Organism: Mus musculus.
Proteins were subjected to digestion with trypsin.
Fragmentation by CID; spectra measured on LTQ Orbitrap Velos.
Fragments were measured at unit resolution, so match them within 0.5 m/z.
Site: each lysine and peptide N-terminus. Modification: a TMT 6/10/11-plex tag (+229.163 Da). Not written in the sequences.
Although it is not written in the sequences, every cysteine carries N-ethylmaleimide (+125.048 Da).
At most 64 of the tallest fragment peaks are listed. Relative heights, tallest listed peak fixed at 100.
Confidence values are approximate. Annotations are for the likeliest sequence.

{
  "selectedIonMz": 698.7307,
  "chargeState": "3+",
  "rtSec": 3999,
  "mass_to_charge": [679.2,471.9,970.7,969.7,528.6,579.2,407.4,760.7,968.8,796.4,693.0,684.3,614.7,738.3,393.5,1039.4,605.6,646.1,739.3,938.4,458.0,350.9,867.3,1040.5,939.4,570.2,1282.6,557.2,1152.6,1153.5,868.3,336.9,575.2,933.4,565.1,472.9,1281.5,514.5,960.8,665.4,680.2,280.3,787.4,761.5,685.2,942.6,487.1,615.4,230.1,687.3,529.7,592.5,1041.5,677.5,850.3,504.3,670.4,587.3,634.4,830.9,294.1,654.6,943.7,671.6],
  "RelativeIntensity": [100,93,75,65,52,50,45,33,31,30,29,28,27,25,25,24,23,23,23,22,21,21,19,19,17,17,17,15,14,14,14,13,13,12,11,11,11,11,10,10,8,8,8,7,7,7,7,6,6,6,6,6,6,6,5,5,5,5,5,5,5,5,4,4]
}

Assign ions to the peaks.
504.3 = y3 +CTR, 575.2 = y4 +A, 738.3 = y5 +Y, 867.3 = y6 +E, 938.4 = y7 +A, 1039.4 = y8 +T, 1152.6 = y9 +L, 1281.5 = y10 +E, 587.3 = b1 +K, 294.1 = b1++, 350.9 = b2++ +L, 407.4 = b3++ +I, 942.6 = b4 +E, 471.9 = b4++, 528.6 = b5++ +L, 579.2 = b6++ +T, 614.7 = b7++ +A, 679.2 = b8++ +E, 760.7 = b9++ +Y, 796.4 = b10++ +A, 960.8 = b12++ +CT, 487.1 = y3-NH3, 557.2 = y4-H2O, 850.3 = y6-NH3, 605.6 = b7-H2O++, 693.0 = p-H2O+++, 939.4 = y7 iso1, 943.7 = b4 iso1, 1040.5 = y8 iso1

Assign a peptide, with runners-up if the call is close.
KLIELTAEYACTR
Confidence: high, 99%

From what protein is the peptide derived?
Complex I assembly factor ACAD9, mitochondrial (Acad9, Q8JZN5), residues 321 to 333.